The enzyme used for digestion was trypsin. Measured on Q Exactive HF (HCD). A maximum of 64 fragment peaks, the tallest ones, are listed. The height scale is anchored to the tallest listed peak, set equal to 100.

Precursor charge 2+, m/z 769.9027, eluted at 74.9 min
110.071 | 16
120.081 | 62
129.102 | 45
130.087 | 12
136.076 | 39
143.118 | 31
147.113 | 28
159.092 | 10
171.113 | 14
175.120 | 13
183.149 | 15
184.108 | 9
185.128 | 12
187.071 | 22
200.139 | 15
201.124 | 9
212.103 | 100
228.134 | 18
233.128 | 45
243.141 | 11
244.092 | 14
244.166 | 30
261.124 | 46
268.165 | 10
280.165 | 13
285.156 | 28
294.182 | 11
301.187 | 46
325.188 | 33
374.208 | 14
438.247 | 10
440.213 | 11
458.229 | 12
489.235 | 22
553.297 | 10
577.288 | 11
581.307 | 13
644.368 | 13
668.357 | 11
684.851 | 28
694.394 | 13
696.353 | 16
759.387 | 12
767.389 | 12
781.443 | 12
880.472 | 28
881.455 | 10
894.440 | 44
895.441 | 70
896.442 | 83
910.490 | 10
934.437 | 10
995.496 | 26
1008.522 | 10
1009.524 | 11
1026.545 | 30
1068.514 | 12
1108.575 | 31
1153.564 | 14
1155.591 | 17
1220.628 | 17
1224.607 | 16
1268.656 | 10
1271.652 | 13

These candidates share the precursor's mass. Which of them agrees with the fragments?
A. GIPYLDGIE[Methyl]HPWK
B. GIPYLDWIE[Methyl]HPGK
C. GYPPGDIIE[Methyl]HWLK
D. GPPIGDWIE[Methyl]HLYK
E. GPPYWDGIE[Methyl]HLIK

B, which is GIPYLDWIE[Methyl]HPGK. Matched b and y ion counts: 8 for A, 12 for B, 1 for C, 1 for D and 1 for E.

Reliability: probable, 90%
Peak labels: y1+ +K (147.113); y3+ +PG (301.187); y4+ +H (438.247); y5+ +E[Methyl] (581.307); y6+ +I (694.394); y7+ +W (880.472); y8+ +D (995.496); y9+ +L (1108.575); y10+ +Y (1271.652); y11++ +P (684.851); b2+ +GI (171.113); b3+ +P (268.165); y1-H2O+ (129.102); y1-NH3+ (130.087); b10-H2O+ (1220.628); a2+ (143.118); int IPY (374.208); int PYLD (489.235); immonium H (110.071); immonium Y (136.076); immonium W (159.092)